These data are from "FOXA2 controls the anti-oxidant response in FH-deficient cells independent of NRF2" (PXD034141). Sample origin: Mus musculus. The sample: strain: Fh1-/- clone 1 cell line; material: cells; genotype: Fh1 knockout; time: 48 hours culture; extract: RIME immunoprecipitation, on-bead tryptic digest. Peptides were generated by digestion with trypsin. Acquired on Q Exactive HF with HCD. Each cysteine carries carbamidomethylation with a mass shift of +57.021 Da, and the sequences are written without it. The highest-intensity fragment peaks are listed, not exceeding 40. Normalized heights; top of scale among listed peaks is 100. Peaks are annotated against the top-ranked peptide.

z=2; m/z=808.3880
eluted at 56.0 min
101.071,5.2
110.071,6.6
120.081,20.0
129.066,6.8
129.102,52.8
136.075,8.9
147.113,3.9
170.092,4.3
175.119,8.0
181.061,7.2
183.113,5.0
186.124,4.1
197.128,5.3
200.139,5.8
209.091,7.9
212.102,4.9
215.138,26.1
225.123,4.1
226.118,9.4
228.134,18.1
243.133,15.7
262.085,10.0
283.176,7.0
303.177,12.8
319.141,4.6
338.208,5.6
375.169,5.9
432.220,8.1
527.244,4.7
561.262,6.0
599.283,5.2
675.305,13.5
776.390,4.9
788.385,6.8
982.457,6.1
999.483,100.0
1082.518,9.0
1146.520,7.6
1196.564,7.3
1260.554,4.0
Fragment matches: y1 +R at 175.119; y2 +Q at 303.177; y3 +E at 432.220; y4 +E at 561.262; y5 +N at 675.305; y6 +L at 788.385; y8 +PN at 999.483; y9 +M(ox) at 1146.520; y10 +N at 1260.554; b2 +EI at 243.133; y8-NH3 at 982.457; y9-CH4SO at 1082.518; y10-CH4SO at 1196.564; b2-H2O at 225.123; b3-H2O at 338.208; b5-H2O at 599.283; a2 at 215.138; p-CH4SO 2+ at 776.390; int LN-CO at 200.139; int PN at 212.102; int LN at 228.134; int NM(ox) at 262.085; int LNM(ox) at 375.169; imm(Q) at 101.071
Best hit: EILNM(ox)PNLNEEQR [99%]
Elemental formula: C66H110N20O25S; Mass error: -3.5 ppm; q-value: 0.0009; Source protein: Immunoglobulin G-binding protein A (spa, P38507); Observed mass: 1614.761 Da; Cleavage: one end was not made by the enzyme